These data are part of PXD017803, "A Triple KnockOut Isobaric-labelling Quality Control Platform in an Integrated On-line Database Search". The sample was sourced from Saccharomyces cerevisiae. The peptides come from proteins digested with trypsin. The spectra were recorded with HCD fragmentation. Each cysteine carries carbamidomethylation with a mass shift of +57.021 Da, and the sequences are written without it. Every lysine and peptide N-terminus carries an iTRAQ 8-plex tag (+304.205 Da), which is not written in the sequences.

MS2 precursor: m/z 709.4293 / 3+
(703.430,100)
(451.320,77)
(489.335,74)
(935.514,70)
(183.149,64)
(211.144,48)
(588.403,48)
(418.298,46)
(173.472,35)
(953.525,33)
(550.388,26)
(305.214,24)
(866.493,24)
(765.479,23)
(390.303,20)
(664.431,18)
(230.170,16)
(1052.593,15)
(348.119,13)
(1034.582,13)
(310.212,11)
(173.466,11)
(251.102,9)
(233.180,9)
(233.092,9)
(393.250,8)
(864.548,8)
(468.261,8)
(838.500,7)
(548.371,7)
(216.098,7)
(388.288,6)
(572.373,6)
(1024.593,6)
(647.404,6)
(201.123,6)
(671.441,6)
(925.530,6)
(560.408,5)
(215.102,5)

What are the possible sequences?
LAVDYSVPLVTNVK
Match probability: 99%

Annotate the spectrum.
b4 = 703.430 | y1 = 451.320 | b2 = 489.335 | b6-H2O = 935.514 | PL-CO internal = 183.149 | PL internal = 211.144 | b3 = 588.403 | b1 = 418.298 | b6 = 953.525 | y2 = 550.388 | intact tag = 305.214 | b5 = 866.493 | y4 = 765.479 | a1 = 390.303 | y3 = 664.431 | b7 = 1052.593 | b7-H2O = 1034.582 | VPL internal = 310.212 | YS internal = 251.102 | YS-H2O internal = 233.092 | y5 = 864.548 | a5 = 838.500 | TN internal = 216.098 | a7 = 1024.593 | y3-NH3 = 647.404 | VT internal = 201.123 | a6 = 925.530 | a3 = 560.408 | VD internal = 215.102

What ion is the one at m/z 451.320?
Ion: y1. m/z: 451.320. Corresponds to the last residue (K), charge 1+.

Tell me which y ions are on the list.
y1, y2, y3, y4 and y5.

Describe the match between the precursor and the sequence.
The theoretical value, m/z 709.4275, yields a relative error of +2.5 ppm.